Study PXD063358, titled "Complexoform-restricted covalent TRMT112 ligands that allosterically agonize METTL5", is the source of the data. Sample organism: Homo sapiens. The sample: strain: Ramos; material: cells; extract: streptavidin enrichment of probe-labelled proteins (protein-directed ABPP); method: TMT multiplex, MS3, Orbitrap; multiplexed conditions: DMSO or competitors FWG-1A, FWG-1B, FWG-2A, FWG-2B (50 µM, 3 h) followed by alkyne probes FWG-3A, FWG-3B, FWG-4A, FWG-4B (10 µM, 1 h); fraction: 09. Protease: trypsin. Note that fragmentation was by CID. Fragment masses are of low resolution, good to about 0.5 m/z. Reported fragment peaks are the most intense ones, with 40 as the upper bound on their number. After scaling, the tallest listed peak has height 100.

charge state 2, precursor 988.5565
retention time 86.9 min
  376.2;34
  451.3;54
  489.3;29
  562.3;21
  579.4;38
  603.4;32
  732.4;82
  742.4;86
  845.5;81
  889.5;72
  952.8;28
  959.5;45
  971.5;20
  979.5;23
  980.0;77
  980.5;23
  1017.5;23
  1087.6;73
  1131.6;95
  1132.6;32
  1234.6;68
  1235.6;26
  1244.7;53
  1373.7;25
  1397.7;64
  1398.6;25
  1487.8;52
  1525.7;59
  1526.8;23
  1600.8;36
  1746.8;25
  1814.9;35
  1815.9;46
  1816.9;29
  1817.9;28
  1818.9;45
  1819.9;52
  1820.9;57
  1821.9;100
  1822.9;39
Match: [TMTpro]-ALNEINQFYQK[TMTpro]
Match confidence: 99%
Competing matches: none close
Mods: a TMTpro tag on the N-terminus and a TMTpro tag on K11
Molecular formula: C78[13C]14H144N18[15N]4O25
Error: -2.0 ppm
Backbone bonds with an ion: 10 of 10
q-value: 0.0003
From protein: Alpha-S2-casein (CSN1S2, P02663)
Protein's organism: Bos taurus
Neutral mass: 1975.098 Da
Stretches of unproven order: none
Ions assigned: 451.3 = y1+; 579.4 = y2+; 742.4 = y3+; 889.5 = y4+; 1017.5 = y5+; 1131.6 = y6+; 1244.7 = y7+; 1373.7 = y8+; 1487.8 = y9+; 1600.8 = y10+; 376.2 = b1+; 489.3 = b2+; 603.4 = b3+; 732.4 = b4+; 845.5 = b5+; 959.5 = b6+; 1087.6 = b7+; 1234.6 = b8+; 1397.7 = b9+; 1525.7 = b10+; 562.3 = y2-NH3+; 980.0 = prec-H2O++; 980.5 = prec-NH3++; 1132.6 = y6+ iso1; 1235.6 = b8+ iso1; 1398.6 = b9+ iso1; 1526.8 = b10+ iso1